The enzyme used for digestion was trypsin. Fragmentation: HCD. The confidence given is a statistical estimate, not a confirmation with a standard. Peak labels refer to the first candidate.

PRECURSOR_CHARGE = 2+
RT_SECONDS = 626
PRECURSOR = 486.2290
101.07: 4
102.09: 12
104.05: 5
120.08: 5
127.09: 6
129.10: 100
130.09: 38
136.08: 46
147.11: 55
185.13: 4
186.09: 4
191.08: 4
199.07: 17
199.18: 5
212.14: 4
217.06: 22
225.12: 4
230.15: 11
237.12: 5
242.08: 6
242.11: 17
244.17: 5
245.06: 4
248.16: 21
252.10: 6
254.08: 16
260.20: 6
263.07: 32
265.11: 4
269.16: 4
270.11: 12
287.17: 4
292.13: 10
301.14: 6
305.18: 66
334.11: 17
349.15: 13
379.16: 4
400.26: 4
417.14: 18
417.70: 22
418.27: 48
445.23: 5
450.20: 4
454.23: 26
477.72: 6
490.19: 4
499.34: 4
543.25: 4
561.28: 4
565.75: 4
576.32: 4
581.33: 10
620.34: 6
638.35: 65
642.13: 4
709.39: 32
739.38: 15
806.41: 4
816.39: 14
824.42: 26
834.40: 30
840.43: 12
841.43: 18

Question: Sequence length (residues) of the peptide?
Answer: Number of residues: 9.

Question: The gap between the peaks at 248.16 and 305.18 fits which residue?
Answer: The match is glycine (G): gap 57.02, residue mass 57.02.

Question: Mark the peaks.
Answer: 147.11 y1, 248.16 y2, 305.18 y3, 418.27 y4, 581.33 y5, 638.35 y6, 709.39 y7, 824.42 y8, 263.07 b2, 334.11 b3, 129.10 y1-H2O, 130.09 y1-NH3, 230.15 y2-H2O, 287.17 y3-H2O, 400.26 y4-H2O, 620.34 y6-H2O, 806.41 y8-H2O, 199.07 b2-CH4SO, 245.06 b2-H2O, 270.11 b3-CH4SO, 454.23 prec-CH4SO²⁺, 477.72 prec-NH3²⁺, 292.13 internal AGY, 104.05 M immonium, 136.08 Y immonium

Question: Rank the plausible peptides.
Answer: M[+15.9949]DAGYIGTK
Certainty: 99%

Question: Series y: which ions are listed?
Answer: y1, y2, y3, y4, y5, y6, y7 and y8.

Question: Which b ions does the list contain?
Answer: b2 and b3.

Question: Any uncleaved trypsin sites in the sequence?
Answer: Missed sites: 0.